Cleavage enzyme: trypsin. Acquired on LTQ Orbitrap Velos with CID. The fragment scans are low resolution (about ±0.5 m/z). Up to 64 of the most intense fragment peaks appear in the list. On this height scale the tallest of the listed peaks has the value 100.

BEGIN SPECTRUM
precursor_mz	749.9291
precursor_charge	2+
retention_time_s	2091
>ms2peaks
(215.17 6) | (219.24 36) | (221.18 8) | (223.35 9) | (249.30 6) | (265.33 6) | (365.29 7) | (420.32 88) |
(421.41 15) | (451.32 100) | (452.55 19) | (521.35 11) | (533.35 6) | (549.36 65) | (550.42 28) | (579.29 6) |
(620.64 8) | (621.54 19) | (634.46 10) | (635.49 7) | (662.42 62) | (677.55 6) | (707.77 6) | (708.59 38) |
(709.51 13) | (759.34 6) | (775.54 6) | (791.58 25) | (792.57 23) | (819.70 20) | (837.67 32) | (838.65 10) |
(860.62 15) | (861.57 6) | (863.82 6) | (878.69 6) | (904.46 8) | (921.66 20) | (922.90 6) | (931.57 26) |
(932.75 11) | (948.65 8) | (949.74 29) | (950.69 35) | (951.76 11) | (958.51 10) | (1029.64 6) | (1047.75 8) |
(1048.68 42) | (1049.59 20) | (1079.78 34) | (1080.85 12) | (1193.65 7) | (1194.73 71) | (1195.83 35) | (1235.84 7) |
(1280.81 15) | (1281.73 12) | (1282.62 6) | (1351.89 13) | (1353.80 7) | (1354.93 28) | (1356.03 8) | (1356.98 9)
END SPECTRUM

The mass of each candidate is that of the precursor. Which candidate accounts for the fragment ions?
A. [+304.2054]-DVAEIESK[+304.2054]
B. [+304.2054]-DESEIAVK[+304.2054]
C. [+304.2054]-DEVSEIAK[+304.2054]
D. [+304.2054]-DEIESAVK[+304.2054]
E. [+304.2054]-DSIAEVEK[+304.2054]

[+304.2054]-DEIESAVK[+304.2054], listed as D. In terms of matched b and y ions, the counts are 4 for A, 11 for B, 7 for C, 13 for D and 5 for E.

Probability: 0.99
Peaks accounted for: 420.32 b1; 421.41 b1 13C; 451.32 y1; 521.35 a2; 549.36 b2; 621.54 y3; 634.46 a3; 662.42 b3; 708.59 y4; 709.51 y4 13C; 791.58 b4; 837.67 y5; 838.65 y5 13C; 860.62 b5-H2O; 878.69 b5; 931.57 b6-H2O; 932.75 b6-H2O 13C; 950.69 y6; 951.76 y6 13C; 1048.68 b7; 1049.59 b7 13C; 1079.78 y7; 1080.85 y7 13C